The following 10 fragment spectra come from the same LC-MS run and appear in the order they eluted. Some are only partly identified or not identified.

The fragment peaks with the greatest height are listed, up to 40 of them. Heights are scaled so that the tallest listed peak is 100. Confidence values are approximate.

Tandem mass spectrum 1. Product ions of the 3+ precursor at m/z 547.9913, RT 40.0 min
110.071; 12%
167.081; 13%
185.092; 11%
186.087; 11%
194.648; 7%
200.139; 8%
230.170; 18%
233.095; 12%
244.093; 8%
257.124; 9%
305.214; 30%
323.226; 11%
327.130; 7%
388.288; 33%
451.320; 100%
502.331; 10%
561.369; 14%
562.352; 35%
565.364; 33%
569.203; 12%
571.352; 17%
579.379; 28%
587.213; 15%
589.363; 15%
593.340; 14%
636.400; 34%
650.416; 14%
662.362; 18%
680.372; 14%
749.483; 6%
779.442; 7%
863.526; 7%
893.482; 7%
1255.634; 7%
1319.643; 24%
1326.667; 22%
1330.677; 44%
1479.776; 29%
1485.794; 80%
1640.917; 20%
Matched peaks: 451.320 y1 +K[+304.2071]; 565.364 y2 +N; 636.400 y3 +A; 749.483 y4 +L; 863.526 y5 +N; 593.340 b2 +K[+304.2071]C[+57.0215]; 680.372 b3 +S; 779.442 b4 +V; 893.482 b5 +N; 662.362 b3-H2O; 305.214 whole tag
Top candidate: K[+304.2071]C[+57.0215]SVNLANK[+304.2071], probability 0.95
Mods: a TMTpro tag on K1, carbamidomethylation on C2 and a TMTpro tag on K9
Theoretical neutral mass: 1640.9529 Da
Intensity explained: 33%
Source protein: Four and a half LIM domains protein 1 (Fhl1, Q9WUH4)
Location: 254-262
Measured neutral mass: 1640.952 Da

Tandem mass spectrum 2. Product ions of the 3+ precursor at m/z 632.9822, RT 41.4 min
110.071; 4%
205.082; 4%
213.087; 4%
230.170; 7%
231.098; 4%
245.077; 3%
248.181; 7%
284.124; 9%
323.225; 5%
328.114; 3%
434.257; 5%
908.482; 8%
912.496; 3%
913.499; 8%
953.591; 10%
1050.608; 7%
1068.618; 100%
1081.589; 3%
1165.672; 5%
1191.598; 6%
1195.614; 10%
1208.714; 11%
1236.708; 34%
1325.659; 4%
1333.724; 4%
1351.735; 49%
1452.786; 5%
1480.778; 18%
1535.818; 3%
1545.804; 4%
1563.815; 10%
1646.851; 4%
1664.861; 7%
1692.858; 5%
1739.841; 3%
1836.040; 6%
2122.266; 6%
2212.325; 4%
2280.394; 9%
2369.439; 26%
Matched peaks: 205.082 y2 +AD; 434.257 b1 +[+304.2071]-E; 953.591 b3 +SK[+304.2071]; 1068.618 b4 +D; 1165.672 b5 +P; 1236.708 b6 +A; 1351.735 b7 +D; 1480.778 b8 +E; 1563.815 b9 +T[-18.0106]; 1692.858 b10 +E; 1050.608 b4-H2O; 1333.724 b7-H2O; 1545.804 b9-H2O; 1208.714 a6; 1452.786 a8; 1535.818 a9; 1664.861 a10; 213.087 int DP; 245.077 int DE; 284.124 int DPA; 328.114 int DET[-18.0106]
Top candidate: [+304.2071]-ESK[+304.2071]DPADET[-18.0106]EAD, probability 0.75; else [+304.2071]-ESK[+304.2071]DPADETE[-18.0106]AD, probability 0.05
Positional isomers that this scan does not fully resolve.
Measured neutral mass: 1895.925 Da

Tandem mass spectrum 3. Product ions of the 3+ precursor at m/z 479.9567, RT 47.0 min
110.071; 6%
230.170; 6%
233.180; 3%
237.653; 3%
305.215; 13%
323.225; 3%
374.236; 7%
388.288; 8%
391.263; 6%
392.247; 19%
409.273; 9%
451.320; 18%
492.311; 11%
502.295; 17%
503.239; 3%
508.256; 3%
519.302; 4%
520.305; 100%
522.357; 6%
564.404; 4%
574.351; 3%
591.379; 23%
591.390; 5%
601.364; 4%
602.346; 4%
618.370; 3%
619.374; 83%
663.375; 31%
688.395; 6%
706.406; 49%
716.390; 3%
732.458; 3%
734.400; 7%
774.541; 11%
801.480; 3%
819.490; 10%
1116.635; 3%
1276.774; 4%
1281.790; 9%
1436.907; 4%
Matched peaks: 451.320 y1 +K[+304.2071]; 522.357 y2 +A; 706.406 y4 +SN[-17.0265]; 392.247 b1 +[+304.2071]-S; 520.305 b2 +Q; 619.374 b3 +V; 732.458 b4 +I; 819.490 b5 +S; 688.395 y4-H2O; 502.295 b2-H2O; 601.364 b3-H2O; 602.346 b3-NH3; 801.480 b5-H2O; 492.311 a2; 591.379 a3; 305.215 whole tag
Top candidate: [+304.2071]-SQVISN[-17.0265]AK[+304.2071], probability 0.45
Measured neutral mass: 1436.848 Da

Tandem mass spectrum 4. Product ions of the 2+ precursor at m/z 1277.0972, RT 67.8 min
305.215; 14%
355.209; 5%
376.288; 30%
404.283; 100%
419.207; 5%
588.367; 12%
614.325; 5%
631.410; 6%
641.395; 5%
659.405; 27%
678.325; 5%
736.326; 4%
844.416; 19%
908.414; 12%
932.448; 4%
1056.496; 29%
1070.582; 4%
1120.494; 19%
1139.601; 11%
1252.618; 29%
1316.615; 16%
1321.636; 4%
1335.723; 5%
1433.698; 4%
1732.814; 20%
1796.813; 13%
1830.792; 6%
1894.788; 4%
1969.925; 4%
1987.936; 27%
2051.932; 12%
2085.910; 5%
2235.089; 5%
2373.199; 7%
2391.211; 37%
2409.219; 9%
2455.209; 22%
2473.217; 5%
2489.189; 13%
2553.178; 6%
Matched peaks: 419.207 y3 +PM[+15.9949]R; 678.325 y6 +STA; 908.414 y8 +TE; 1120.494 y10 +PD; 1316.615 y12 +PV; 1894.788 y17; 404.283 b1 +[+304.2071]-V; 588.367 b3 +PS; 659.405 b4 +A; 1070.582 b8; 1433.698 b11 +S[+79.9663]PV; 355.209 y3-CH4SO; 614.325 y6-CH4SO; 844.416 y8-CH4SO; 1056.496 y10-CH4SO; 1252.618 y12-CH4SO; 1796.813 y17-H3PO4; 1830.792 y17-CH4SO; 2051.932 y20-H3PO4; 2085.910 y20-CH4SO; 641.395 b4-H2O; 1139.601 b9-H3PO4; 1335.723 b11-H3PO4; 376.288 a1; 631.410 a4; 2553.178 prec; 305.215 whole tag
Top candidate: [+304.2071]-VPSAPGQES[+79.9663]PVPDTESTAPM[+15.9949]R, probability 0.85
Mods: a TMTpro tag on the N-terminus, phosphorylation on S9 and oxidation on M20
Theoretical neutral mass: 2552.1790 Da
Intensity explained: 72%
Measured neutral mass: 2552.180 Da

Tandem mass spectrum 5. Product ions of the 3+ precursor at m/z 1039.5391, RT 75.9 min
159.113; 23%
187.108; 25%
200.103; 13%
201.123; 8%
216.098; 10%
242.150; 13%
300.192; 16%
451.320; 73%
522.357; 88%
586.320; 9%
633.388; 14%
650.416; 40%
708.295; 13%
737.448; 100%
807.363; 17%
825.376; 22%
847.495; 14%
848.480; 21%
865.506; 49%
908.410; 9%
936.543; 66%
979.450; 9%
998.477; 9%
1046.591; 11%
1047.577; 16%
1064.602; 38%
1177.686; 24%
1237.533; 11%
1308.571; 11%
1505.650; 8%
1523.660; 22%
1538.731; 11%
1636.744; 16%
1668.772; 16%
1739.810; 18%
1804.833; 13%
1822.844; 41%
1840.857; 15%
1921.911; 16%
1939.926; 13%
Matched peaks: 451.320 y1 +K[+304.2071]; 522.357 y2 +A; 650.416 y3 +Q; 737.448 y4 +S; 865.506 y5 +Q; 936.543 y6 +A; 1064.602 y7 +Q; 1177.686 y8 +I; 187.108 b2 +SV; 300.192 b3 +L; 586.320 b6 +SQA; 1668.772 b16; 1739.810 b17 +A; 1840.857 b18 +T; 1939.926 b19 +V; 633.388 y3-NH3; 847.495 y5-H2O; 848.480 y5-NH3; 1046.591 y7-H2O; 1047.577 y7-NH3; 998.477 b10-H2O; 1822.844 b18-H2O; 1921.911 b19-H2O; 159.113 a2; 200.103 int QA; 201.123 int LS; 216.098 int SQ; 242.150 int IQ
Top candidate: SVLSQAEEATVGHTEEATVIQAQSQAK[+304.2071], probability 0.99
Mods: a TMTpro tag on K27
Theoretical neutral mass: 3115.5958 Da
Intensity explained: 83%
Source protein: A-kinase anchor protein 5 (Akap5, P24587)
Location: 320-346
Measured neutral mass: 3115.595 Da

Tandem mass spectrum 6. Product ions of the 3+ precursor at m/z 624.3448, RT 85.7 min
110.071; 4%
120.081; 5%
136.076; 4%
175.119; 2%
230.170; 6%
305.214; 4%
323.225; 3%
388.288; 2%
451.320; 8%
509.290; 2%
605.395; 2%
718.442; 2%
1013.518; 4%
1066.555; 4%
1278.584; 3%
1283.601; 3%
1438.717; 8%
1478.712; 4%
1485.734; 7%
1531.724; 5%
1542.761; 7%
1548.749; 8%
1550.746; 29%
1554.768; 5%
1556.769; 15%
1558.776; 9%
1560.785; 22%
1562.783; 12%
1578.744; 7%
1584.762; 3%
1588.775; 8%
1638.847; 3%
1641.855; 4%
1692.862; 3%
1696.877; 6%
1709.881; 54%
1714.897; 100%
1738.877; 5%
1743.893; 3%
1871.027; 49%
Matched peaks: 451.320 y1 +K[+304.2071]; 1066.555 y6; 1013.518 b8; 1871.027 prec; 136.076 imm(Y); 305.214 whole tag
Top candidate: [+304.2071]-GTGSVVGELMYK[+304.2071] plus a sodium ion in place of a proton (+21.982 Da), site not determined, probability 0.35
Measured neutral mass: 1870.013 Da

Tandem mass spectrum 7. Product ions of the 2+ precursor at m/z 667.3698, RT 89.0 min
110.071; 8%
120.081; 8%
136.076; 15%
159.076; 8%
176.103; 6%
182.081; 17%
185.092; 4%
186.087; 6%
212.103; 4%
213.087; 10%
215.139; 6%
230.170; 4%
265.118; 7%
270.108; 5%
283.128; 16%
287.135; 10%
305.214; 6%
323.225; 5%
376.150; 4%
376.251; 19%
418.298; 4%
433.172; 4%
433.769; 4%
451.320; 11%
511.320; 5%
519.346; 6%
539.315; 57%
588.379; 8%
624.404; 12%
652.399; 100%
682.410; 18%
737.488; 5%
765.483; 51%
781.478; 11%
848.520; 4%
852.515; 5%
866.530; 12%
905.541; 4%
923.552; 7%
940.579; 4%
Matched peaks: 182.081 y1 +Y; 283.128 y2 +T; 376.251 b1 +[+304.2071]-A; 539.315 b2 +Y; 652.399 b3 +I; 765.483 b4 +I; 866.530 b5 +T; 923.552 b6 +G; 265.118 y2-H2O; 848.520 b5-H2O; 905.541 b6-H2O; 511.320 a2; 624.404 a3; 737.488 a4; 159.076 int TG; 186.087 int GQ; 215.139 int IT; 287.135 int TGQ; 136.076 imm(Y); 305.214 whole tag
Top candidate: [+304.2071]-AYIITGQTY, probability 0.99
Mods: a TMTpro tag on the N-terminus
Theoretical neutral mass: 1332.7250 Da
Intensity explained: 73%
Source protein: Adenylosuccinate lyase (Adsl, A6HSY1)
Location: 235-243
Measured neutral mass: 1332.725 Da
Specificity: one end was not made by the enzyme

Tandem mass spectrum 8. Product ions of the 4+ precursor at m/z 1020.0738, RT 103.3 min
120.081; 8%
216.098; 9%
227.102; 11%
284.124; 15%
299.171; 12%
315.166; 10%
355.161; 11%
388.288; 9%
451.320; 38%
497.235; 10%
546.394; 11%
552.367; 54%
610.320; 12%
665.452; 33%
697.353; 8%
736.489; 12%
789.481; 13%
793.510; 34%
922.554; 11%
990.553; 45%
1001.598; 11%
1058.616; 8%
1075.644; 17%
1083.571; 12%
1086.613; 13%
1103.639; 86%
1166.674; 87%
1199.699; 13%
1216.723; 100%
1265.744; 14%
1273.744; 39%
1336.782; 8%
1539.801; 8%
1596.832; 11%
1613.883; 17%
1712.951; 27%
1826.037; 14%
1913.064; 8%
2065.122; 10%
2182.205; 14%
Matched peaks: 451.320 y1 +K[+304.2071]; 552.367 y2 +T; 665.452 y3 +L; 736.489 y4 +A; 793.510 y5 +G; 922.554 y6 +E; 1166.674 y8 +FP; 1265.744 y9 +V; 1336.782 y10 +A; 546.394 b2 +IK[+304.2071]; 789.481 b4 +QD; 990.553 b6 +SN; 1103.639 b7 +L; 1216.723 b8 +I; 1273.744 b9 +G; 1613.883 b13; 1712.951 b14 +V; 1826.037 b15 +L; 1913.064 b16 +S; 1001.598 y7-H2O; 1086.613 b7-NH3; 1199.699 b8-NH3; 2182.205 b19-H2O; 1075.644 a7; 216.098 int SQ; 227.102 int PE; 284.124 int GPE; 299.171 int VQA; 315.166 int SNL; 355.161 int PEGA; 120.081 imm(F)
Top candidate: IK[+304.2071]QDSNLIGPEGGVLSSTVVSQVQAVFPEGALTK[+304.2071], probability 0.98
Mods: a TMTpro tag on K2 and a TMTpro tag on K34
Theoretical neutral mass: 4076.2655 Da
Intensity explained: 90%
Measured neutral mass: 4076.266 Da

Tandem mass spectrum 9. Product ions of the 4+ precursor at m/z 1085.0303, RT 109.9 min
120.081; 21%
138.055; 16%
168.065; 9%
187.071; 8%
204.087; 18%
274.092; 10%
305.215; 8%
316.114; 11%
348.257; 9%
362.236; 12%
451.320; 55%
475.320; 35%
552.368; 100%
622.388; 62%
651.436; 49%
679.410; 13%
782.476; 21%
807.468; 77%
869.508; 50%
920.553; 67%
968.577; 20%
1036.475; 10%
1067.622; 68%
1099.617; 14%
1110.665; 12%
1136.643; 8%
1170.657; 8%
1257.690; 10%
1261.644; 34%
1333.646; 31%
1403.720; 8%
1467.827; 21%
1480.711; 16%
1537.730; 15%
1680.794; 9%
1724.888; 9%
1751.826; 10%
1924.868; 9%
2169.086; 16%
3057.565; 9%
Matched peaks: 451.320 y1 +K[+304.2071]; 552.368 y2 +T; 651.436 y3 +V; 782.476 y4 +M; 869.508 y5 +S; 968.577 y6 +V; 1099.617 y7 +M; 1170.657 y8 +A; 1257.690 y9 +S; 1467.827 y11 +PL; 362.236 b1 +[+304.2071]-G; 475.320 b2 +L; 622.388 b3 +F; 679.410 b4 +G; 807.468 b5 +Q; 920.553 b6 +L; 1067.622 b7 +F; 1333.646 b9 +C[+47.9847]D; 1480.711 b10 +F; 1537.730 b11 +G; 187.071 int GE; 316.114 int GEE; 120.081 imm(F); 305.215 whole tag
Top candidate: [+304.2071]-GLFGQLFC[+47.9847]DFGEEMVLTDSNGEQPLSAMVSMVTK[+304.2071], probability 0.90
Mods: a TMTpro tag on the N-terminus, trioxidation on C8 and a TMTpro tag on K34
Theoretical neutral mass: 4336.0909 Da
Intensity explained: 80%
Source protein: Ubiquitin-like modifier-activating enzyme 1 (Uba1, Q5U300)
Location: 193-226
Measured neutral mass: 4336.092 Da

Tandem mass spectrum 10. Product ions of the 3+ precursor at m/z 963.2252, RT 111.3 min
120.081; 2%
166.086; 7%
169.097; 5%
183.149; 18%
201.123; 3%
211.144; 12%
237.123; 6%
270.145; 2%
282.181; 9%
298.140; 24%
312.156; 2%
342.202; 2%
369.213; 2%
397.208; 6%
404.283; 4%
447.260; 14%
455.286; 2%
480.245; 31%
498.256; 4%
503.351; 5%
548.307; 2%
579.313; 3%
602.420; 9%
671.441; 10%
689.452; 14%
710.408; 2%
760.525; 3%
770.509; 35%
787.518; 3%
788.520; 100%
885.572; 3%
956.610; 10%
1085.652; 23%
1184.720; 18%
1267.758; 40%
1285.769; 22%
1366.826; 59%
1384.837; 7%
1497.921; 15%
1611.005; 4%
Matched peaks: 166.086 y1 +F; 237.123 y2 +A; 447.260 y4 +PI; 548.307 y5 +T; 404.283 b1 +[+304.2071]-V; 503.351 b2 +V; 602.420 b3 +V; 689.452 b4 +S; 788.520 b5 +V; 885.572 b6 +P; 956.610 b7 +A; 1085.652 b8 +E; 1184.720 b9 +V; 1285.769 b10 +T; 1384.837 b11 +V; 1497.921 b12 +I; 1611.005 b13 +L; 671.441 b4-H2O; 770.509 b5-H2O; 1267.758 b10-H2O; 1366.826 b11-H2O; 760.525 a5; 169.097 int PA; 183.149 int PI-CO; 201.123 int VT; 211.144 int PI; 282.181 int PIA; 298.140 int PAE; 342.202 int LLD; 397.208 int VPAE; 455.286 int ILLD; 498.256 int PAEVT; 120.081 imm(F)
Top candidate: [+304.2071]-VVVSVPAEVTVILLDIEGTTTPIAF, probability 0.99
Mods: a TMTpro tag on the N-terminus
Theoretical neutral mass: 2886.6530 Da
Intensity explained: 91%
Source protein: Enolase-phosphatase E1 (Enoph1, Q5PPH0)
Location: 2-26
Measured neutral mass: 2886.654 Da
Specificity: one end was not made by the enzyme

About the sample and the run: Sample species: Rattus norvegicus. The sample: material: hippocampus; time: young adult (8 weeks old at start); tmt mix: ethanol gavage and water gavage rats; fraction: 8. The protease here was trypsin. Spectra were acquired on Q Exactive HF.